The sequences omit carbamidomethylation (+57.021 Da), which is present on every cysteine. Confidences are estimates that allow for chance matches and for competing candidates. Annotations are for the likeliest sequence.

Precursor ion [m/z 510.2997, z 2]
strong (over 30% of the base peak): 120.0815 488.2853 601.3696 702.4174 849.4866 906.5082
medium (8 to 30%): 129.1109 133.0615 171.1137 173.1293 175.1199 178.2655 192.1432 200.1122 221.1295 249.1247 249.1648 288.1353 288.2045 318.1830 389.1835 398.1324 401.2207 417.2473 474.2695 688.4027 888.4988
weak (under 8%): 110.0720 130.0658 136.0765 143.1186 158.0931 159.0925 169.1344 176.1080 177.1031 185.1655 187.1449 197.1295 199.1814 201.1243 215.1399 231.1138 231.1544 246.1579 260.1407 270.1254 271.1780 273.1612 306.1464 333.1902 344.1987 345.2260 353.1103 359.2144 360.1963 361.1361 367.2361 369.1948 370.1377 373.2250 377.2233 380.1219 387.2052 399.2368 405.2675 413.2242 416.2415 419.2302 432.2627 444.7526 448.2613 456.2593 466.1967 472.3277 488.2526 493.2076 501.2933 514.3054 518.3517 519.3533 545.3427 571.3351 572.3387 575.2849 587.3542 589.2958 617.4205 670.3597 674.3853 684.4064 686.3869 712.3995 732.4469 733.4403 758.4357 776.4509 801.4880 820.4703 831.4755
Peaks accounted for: 175.1199 -> y(1); 288.2045 -> y(2); 417.2473 -> y(3); 488.2853 -> y(4); 601.3696 -> y(5); 702.4174 -> y(6); 849.4866 -> y(7); 906.5082 -> y(8); 171.1137 -> b(2); 318.1830 -> b(3); 419.2302 -> b(4); 158.0931 -> y(1)-NH3; 271.1780 -> y(2)-NH3; 399.2368 -> y(3)-H2O; 684.4064 -> y(6)-H2O; 831.4755 -> y(7)-H2O; 416.2415 -> y(7)-H2O^2+; 888.4988 -> y(8)-H2O; 444.7526 -> y(8)-H2O^2+; 401.2207 -> b(4)-H2O; 514.3054 -> b(5)-H2O; 143.1186 -> a(2); 501.2933 -> parent-H2O^2+; 187.1449 -> int TI-CO; 197.1295 -> int TI-H2O; 215.1399 -> int TI; 221.1295 -> int FT-CO; 231.1138 -> int FT-H2O; 249.1247 -> int FT; 288.1353 -> int GFT-H2O; 306.1464 -> int GFT; 120.0815 -> Imm-F
Candidate: IGFTIAEIR [0.99]
PTMs: none
Formula: C47H78N12O13
Theoretical neutral mass: 1018.5811 Da
Error: +3.6 ppm
Share of listed intensity explained: 61%
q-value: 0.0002
Protein's organism: Rhizobium etli
Neutral mass: 1018.585 Da
Residues the ladder does not order: none

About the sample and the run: The sample material stems from Rhizobium etli CFN 42. The sample: strain: CFN42; material: bacteroids from root nodules; setting: symbiosis with Phaseolus vulgaris; time: 18 days post-inoculation. Digestion: trypsin. The spectra come from LTQ, and fragmentation was by HCD.